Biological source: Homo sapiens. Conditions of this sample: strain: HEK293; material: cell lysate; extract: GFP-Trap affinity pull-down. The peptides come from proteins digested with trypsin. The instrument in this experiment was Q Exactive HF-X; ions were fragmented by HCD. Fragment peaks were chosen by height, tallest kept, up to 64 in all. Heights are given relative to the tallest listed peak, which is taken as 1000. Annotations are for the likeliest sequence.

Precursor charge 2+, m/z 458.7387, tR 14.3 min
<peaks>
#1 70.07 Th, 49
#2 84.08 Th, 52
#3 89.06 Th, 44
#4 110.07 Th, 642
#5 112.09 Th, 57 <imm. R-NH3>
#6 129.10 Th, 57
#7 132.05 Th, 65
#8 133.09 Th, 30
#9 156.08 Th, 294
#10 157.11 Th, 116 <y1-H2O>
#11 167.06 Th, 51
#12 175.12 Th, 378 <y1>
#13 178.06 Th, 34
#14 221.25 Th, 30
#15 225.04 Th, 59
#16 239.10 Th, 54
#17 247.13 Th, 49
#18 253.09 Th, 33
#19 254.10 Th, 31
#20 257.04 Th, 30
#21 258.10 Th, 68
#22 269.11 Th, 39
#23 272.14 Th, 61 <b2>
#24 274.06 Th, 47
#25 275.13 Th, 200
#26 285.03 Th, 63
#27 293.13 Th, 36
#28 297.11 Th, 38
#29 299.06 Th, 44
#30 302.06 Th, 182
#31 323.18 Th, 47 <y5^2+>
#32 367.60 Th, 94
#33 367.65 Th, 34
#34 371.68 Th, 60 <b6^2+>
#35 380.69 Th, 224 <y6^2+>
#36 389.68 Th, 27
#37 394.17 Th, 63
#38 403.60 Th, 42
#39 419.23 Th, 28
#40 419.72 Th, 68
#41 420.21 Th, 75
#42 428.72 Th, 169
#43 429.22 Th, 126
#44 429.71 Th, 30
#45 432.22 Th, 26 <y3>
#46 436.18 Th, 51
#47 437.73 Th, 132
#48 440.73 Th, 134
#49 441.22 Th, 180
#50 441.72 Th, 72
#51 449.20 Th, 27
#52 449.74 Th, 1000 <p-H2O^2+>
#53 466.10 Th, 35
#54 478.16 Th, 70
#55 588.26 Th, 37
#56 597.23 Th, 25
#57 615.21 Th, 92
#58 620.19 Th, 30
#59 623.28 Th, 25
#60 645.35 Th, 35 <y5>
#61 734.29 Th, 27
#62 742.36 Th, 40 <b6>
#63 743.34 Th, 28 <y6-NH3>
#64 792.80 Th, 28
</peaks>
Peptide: RDGRQER (fairly high, 85%) / something unlisted (very low, 15%)
PTMs: none | Intensity explained: 34% | Backbone bonds with an ion: 4 of 6 | Measured neutral mass: 915.463 Da